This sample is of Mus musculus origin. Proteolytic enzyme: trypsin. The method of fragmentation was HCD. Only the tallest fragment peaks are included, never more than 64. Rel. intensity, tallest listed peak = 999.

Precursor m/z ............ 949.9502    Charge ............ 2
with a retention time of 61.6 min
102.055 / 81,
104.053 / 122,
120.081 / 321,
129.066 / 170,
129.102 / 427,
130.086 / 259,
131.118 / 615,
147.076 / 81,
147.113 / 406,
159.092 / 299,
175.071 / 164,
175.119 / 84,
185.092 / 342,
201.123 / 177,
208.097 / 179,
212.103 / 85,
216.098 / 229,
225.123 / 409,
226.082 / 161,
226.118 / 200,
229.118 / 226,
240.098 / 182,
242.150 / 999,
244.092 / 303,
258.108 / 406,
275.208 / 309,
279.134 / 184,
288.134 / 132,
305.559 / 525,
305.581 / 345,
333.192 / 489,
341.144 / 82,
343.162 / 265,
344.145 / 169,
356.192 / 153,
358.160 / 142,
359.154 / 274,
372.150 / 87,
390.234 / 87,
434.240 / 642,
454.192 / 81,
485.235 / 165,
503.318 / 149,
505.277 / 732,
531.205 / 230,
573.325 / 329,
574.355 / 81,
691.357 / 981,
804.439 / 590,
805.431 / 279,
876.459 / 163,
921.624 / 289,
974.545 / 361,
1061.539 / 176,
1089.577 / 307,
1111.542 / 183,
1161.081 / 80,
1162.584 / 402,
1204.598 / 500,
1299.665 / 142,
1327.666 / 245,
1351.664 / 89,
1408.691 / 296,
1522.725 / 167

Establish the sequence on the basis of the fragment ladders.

Neutral precursor mass: 1897.886 Da, from m/z 949.9502 at charge 2+.

y ions in order from the C-terminus, measured from water plus a proton (19.018):
y1 147.113: +128.095 = K
y2 333.192: +186.079 = W
y3 434.240: +101.048 = T
y4 505.277: +71.037 = A
y5 691.357: +186.080 = W
y6 804.439: +113.082 = L/I
y8 974.545: +170.106 = a mass that would fit A + V, or G + L/I
y9 1089.577: +115.032 = D
y10 1204.598: +115.021 = D
y11 1351.664: +147.066 = F
y12 1408.691: +57.027 = G
y13 1522.725: +114.034 = N
From the final y ion to the full peptide (MH+): 376.17 = an open gap

Reading, N- to C-terminus: [376.17 Da]NGFDD[170.106 Da]LWATWK (unresolved stretches are given as masses). Each L may be isoleucine.

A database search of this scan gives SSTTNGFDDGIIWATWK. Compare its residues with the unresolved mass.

Gap 376.17 -> SSTT (376.159)
Gap 170.106 -> GI (170.106)
Total: 1897.885 Da calculated, 1897.886 Da from the precursor.

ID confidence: 0.99
Explained peaks: 120.081 imm. F, 129.102 y1-18, 130.086 y1-17, 147.076 a2, 147.113 y1, 159.092 imm. W, 175.071 b2, 216.098 int(TN), 258.108 b3-18, 288.134 int(TW), 333.192 y2, 359.154 b4-18, 434.240 y3, 505.277 y4, 531.205 b6-17, 691.357 y5, 804.439 y6, 974.545 y8, 1089.577 y9, 1204.598 y10, 1351.664 y11, 1408.691 y12, 1522.725 y13